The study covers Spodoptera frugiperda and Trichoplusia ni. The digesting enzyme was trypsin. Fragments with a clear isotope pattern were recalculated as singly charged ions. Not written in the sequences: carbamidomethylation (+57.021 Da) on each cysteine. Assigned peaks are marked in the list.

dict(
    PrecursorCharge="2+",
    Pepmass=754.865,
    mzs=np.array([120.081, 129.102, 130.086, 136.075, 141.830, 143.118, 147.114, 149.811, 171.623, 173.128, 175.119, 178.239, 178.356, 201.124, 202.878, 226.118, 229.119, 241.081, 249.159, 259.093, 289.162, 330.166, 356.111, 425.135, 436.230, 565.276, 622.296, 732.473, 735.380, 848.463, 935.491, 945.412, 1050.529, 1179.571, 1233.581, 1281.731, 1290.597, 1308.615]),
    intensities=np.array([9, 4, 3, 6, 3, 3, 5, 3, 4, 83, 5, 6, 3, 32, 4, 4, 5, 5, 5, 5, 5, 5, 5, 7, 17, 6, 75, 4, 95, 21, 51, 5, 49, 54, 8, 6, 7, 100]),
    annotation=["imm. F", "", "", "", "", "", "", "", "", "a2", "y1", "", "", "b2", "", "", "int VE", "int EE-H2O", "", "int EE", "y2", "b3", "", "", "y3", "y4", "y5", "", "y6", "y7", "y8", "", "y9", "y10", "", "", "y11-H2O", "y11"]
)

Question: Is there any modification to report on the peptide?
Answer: Yes. Reportable: deamidation on N5.

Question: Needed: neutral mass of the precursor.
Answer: Multiplying (m/z − 1.00728) by 2 gives a neutral mass of 1507.715 Da.

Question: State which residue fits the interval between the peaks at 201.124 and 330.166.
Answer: The two peaks differ by 129.042; this matches glutamate (E), residue mass 129.043.

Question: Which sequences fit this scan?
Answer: TVEEN(+0.98)SILGEFNR 99%

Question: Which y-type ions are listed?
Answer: y1, y2, y3, y4, y5, y6, y7, y8, y9, y10 and y11.

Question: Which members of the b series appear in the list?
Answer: b2 and b3.